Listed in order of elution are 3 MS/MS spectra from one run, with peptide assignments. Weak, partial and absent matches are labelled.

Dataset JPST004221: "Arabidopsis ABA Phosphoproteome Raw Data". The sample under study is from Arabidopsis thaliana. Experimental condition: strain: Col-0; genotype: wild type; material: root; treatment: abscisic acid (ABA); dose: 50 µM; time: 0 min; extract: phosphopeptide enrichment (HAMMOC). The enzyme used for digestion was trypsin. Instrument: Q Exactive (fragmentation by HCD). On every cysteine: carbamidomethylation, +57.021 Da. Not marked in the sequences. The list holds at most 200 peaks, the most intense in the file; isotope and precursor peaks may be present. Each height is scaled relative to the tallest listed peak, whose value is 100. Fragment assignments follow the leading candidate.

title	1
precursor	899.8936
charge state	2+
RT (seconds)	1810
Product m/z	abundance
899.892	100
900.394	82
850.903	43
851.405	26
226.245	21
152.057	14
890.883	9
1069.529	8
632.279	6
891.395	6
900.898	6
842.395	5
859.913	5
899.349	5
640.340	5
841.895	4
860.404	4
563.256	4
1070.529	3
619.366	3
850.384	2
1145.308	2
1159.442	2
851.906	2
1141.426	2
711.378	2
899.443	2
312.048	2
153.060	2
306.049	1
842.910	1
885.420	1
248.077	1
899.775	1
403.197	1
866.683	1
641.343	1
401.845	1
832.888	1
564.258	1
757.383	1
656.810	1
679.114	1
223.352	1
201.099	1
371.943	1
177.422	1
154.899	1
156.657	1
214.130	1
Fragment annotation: b2 = 214.130, b5 = 563.256, b5 13C = 564.258, b6-98 = 632.279, y6 = 640.340, y6 13C = 641.343, y7 = 711.378, precursor-98^2 = 850.903, precursor-98^2 13C = 851.405, precursor-98^2 13C2 = 851.906, precursor-18^2 = 890.883, precursor^2 = 899.892, precursor^2 13C = 900.394, precursor^2 13C2 = 900.898, y11 = 1069.529, y11 13C = 1070.529, b11-18 = 1141.426, b11 = 1159.442
ID: RGFSDS[Phospho]PSSSAPPPSSR (90%)

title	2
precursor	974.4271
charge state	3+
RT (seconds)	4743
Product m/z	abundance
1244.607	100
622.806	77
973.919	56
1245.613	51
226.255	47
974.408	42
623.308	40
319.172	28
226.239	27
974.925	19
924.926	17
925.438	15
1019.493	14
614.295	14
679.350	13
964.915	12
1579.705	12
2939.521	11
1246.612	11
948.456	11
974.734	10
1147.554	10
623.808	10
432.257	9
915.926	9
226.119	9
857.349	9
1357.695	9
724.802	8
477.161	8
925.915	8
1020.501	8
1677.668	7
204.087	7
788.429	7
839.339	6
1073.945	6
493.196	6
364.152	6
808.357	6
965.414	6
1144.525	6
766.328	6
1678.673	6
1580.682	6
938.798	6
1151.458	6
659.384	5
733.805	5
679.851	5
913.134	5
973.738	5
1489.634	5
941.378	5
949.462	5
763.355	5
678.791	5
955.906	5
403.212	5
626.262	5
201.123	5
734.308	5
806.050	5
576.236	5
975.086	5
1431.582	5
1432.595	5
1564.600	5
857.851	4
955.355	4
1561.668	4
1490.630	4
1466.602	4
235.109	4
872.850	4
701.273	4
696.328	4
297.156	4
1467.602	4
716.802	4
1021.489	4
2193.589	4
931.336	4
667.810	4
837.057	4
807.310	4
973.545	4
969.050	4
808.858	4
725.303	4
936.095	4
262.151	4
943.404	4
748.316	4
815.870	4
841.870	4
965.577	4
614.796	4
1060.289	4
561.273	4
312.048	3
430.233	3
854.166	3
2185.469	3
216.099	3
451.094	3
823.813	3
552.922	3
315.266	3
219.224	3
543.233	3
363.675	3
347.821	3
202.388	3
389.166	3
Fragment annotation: int NT = 216.099, int PQ = 226.119, b2 = 235.109, y2 = 262.151, int PQA = 297.156, y3 = 319.172, b3 = 364.152, int TSQL = 430.233, y4 = 432.257, b4 = 493.196, b5-18 = 576.236, y11-17^2 = 614.295, y11-17^2 13C = 614.796, y11^2 = 622.806, y11^2 13C = 623.308, y11^2 13C2 = 623.808, y6 = 659.384, y12^2 = 679.350, y12^2 13C = 679.851, b7-18 = 748.316, b7 = 766.328, y7 = 788.429, y8 = 948.456, y8 13C = 949.462, y9 = 1019.493, y9 13C = 1020.501, y10 = 1147.554, y11 = 1244.607, y11 13C = 1245.613, y11 13C2 = 1246.612, y12 = 1357.695, b15-98 = 1466.602, b15-98 13C = 1467.602, b16 = 1677.668, b16 13C = 1678.673
ID: YAEETTAGS[Phospho]SGNTSQLPQACENLIGSR (35%); YAEETTAGSS[Phospho]GNTSQLPQACENLIGSR (35%); YAEETTAGSSGNT[Phospho]SQLPQACENLIGSR (20%); YAEETTAGSSGNTS[Phospho]QLPQACENLIGSR (5%)
The doubt is over which residue is modified.

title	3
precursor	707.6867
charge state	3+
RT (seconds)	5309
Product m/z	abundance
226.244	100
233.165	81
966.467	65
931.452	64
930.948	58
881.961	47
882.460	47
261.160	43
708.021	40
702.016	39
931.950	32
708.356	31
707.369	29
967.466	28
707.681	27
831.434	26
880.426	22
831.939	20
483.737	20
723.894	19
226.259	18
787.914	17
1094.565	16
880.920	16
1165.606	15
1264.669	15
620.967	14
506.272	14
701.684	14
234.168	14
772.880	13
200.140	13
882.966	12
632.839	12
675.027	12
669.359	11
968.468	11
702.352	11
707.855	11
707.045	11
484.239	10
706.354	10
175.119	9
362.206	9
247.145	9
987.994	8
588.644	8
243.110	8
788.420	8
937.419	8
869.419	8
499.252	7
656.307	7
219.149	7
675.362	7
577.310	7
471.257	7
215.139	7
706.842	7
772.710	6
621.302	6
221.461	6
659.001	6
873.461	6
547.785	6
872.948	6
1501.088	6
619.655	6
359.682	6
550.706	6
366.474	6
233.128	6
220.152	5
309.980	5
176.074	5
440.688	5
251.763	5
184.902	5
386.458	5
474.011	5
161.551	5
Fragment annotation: y1 = 175.119, int AK = 200.140, int LT = 215.139, a2 = 233.165, a2 13C = 234.168, b2 = 261.160, b3 = 362.206, y8^2 = 483.737, y8^2 13C = 484.239, y4 = 506.272, y9^2 = 547.785, y5 = 577.310, y16^3 = 620.967, y16^3 13C = 621.302, y11^2 = 632.839, precursor-98^3 = 675.027, precursor-98^3 13C = 675.362, precursor-18^3 = 701.684, precursor-17^3 = 702.016, precursor-17^3 13C = 702.352, precursor^3 = 707.681, precursor^3 13C = 708.021, precursor^3 13C2 = 708.356, b13^2 = 772.880, y14-98^2 = 787.914, y14-98^2 13C = 788.420, y15-98^2 = 831.434, y15-98^2 13C = 831.939, y7 = 869.419, y15^2 = 880.426, y15^2 13C = 880.920, y16-98^2 = 881.961, y16-98^2 13C = 882.460, y16-98^2 13C2 = 882.966, y16^2 = 930.948, y16^2 13C = 931.452, y16^2 13C2 = 931.950, y8 = 966.467, y8 13C = 967.466, y8 13C2 = 968.468, y9 = 1094.565, y10 = 1165.606, y11 = 1264.669
ID: FLTSQS[Phospho]IVAKPYEAPYAR (99%)